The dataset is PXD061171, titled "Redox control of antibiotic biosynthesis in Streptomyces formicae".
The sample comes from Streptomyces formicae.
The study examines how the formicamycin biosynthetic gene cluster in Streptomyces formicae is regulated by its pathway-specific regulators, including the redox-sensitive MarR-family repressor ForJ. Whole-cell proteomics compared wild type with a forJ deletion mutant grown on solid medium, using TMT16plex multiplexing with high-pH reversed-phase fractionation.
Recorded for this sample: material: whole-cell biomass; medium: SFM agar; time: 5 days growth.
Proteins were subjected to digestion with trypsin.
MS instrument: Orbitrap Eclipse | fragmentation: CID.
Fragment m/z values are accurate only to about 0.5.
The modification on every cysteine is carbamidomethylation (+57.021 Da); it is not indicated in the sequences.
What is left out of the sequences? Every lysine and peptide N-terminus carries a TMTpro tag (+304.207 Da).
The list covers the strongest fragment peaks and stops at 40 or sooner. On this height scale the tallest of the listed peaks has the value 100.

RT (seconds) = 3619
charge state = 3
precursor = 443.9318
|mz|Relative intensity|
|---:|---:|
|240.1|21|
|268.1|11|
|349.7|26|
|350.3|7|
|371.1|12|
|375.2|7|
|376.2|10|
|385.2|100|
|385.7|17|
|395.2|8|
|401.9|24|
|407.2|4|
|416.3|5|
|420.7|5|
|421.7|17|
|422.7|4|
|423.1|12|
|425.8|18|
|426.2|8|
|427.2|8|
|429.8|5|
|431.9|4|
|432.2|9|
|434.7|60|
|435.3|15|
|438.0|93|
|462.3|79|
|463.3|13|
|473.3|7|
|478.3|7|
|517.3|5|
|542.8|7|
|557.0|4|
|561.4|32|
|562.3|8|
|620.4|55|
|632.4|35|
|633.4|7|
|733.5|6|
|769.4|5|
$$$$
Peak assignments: [(375.2, "y3"), (462.3, "y4"), (561.4, "y5"), (349.7, "y6++"), (407.2, "y7++"), (517.3, "b2"), (632.4, "b3"), (769.4, "b4"), (385.2, "b4++"), (434.7, "b5++"), (478.3, "b6++"), (425.8, "b5-H2O++"), (376.2, "a1 or b4-H2O++"), (438.0, "p-H2O+++"), (463.3, "y4 iso1"), (562.3, "y5 iso1"), (633.4, "b3 iso1")]
Call: VLDHVSLSR (near certain)
PTMs: only the fixed ones; Calculated monoisotopic mass: 1328.7737 Da; Explained intensity: 65%; Species: Streptomyces formicae